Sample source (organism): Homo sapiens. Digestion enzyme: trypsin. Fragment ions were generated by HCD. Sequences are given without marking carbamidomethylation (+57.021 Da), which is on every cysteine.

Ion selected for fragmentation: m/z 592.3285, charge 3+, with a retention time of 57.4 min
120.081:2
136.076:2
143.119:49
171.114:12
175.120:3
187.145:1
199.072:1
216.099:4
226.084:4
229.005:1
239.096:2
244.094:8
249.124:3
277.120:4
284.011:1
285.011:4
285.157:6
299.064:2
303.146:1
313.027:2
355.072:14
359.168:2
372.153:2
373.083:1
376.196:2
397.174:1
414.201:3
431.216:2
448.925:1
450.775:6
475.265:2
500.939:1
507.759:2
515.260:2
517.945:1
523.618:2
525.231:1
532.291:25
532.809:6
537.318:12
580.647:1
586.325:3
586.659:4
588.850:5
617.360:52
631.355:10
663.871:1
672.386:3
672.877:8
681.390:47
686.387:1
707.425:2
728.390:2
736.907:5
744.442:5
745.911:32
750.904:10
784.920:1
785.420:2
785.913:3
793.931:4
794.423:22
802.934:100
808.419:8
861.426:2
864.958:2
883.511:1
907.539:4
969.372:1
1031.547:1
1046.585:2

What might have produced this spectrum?
GINEQGLYRIVGVNSR, confident, 99%

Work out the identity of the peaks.
136.076 (immonium Y); 143.119 (a2); 171.114 (b2); 175.120 (y1); 216.099 (internal NE-CO); 226.084 (internal NE-H2O); 244.094 (internal NE); 285.157 (b3); 359.168 (y3-NH3); 372.153 (internal NEQ); 376.196 (y3); 397.174 (b4-NH3); 414.201 (b4); 450.775 (y8(2+)); 475.265 (y4); 507.759 (b9-NH3(2+)); 515.260 (y5-NH3); 525.231 (b5-NH3); 532.291 (y5); 586.325 (parent-H2O(3+)); 586.659 (parent-H2O(3+) iso1); 588.850 (y10(2+)); 617.360 (y11(2+)); 631.355 (y6); 672.386 (y12-H2O(2+)); 672.877 (y12-NH3(2+)); 681.390 (y12(2+)); 736.907 (y13-H2O(2+)); 744.442 (y7); 745.911 (y13(2+)); 793.931 (y14-H2O(2+)); 794.423 (y14-NH3(2+)); 802.934 (y14(2+)); 883.511 (y8-NH3); 1046.585 (y9-NH3)

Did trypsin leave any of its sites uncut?
The count is 1, after R9.

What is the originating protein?
Rho GTPase-activating protein 26 (ARHGAP26, Q9UNA1), residues 404 to 419.

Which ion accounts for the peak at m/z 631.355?
Peak at m/z 631.355, assigned y6: the last 6 residues (VGVNSR), charge 1+.

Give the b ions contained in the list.
b2, b3 and b4.